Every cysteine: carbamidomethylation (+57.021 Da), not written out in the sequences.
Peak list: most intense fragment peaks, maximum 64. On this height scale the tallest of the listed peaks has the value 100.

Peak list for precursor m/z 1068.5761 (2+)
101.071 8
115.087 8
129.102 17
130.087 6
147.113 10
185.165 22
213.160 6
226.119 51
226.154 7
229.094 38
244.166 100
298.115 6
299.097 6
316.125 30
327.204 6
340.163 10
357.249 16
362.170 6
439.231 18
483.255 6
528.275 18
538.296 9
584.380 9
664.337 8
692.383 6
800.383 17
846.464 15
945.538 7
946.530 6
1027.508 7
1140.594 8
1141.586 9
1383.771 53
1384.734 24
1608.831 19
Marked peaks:
101.071  imm Q
129.102  y(1)-18
130.087  y(1)-17
147.113  y(1)
185.165  a(2)
213.160  b(2)
226.119  int(PQ)
226.154  y(2)-18
229.094  int(NN)
244.166  y(2)
298.115  int(NNS-18)
316.125  int(NNS)
327.204  b(3)
340.163  int(PQN)
357.249  y(3)
362.170  int(VFD)
439.231  int(PQNV)
528.275  b(5)
538.296  int(PQNVV)
584.380  y(5)
664.337  int(PQPQNV)
692.383  y(12)^2
846.464  y(7)
945.538  y(8)
1383.771  y(12)
Suggested sequence: LVNNSPQPQNVVFDVQIPK
ID confidence: confident, 99%
Elemental formula: C96H154N26O29 | Precursor error: +0.1 ppm | Explained intensity: 81% | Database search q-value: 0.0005 | Neutral mass: 2135.138 Da

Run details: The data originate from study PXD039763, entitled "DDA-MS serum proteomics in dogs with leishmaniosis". Taxonomy: Canis lupus familiaris. Serum from healthy and Leishmania-infected dogs was pooled and processed by enrichment and fractionation to build a DDA spectral library for later SWATH-MS. Sample conditions: material: serum; extract: SCX elution 100 mM NH4HCO3. Proteins were cut into peptides with trypsin. Measurements were performed with Q Exactive as the instrument.